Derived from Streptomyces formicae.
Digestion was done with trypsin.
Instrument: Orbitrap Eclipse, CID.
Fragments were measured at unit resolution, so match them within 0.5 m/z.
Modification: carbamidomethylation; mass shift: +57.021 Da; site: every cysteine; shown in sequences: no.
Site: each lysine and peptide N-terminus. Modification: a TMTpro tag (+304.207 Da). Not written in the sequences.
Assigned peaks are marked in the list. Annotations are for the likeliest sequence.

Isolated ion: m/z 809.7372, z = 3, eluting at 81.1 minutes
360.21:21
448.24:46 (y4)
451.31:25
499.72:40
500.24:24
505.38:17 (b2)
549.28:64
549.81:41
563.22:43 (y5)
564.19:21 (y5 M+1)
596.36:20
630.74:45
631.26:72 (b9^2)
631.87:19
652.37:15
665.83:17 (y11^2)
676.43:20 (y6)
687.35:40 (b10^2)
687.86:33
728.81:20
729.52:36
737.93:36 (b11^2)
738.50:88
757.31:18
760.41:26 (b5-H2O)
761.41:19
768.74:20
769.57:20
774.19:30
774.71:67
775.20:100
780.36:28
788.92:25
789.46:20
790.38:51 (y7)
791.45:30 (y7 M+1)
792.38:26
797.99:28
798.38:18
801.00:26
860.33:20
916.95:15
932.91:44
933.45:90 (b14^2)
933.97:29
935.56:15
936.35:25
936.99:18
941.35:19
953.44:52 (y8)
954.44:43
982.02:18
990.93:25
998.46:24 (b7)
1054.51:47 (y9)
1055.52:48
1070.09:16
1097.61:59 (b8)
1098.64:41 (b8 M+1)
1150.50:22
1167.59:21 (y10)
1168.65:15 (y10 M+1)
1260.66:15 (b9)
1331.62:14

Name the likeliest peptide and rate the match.
TVSEGYGVYLTYNLDGTDR
Confidence: 0.99

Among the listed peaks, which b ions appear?
b2, b7, b8, b9, b10, b11 and b14.

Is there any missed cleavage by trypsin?
No site was missed.

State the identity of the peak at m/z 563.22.
m/z 563.22 = y5; the last 5 residues (DGTDR), charge 1+.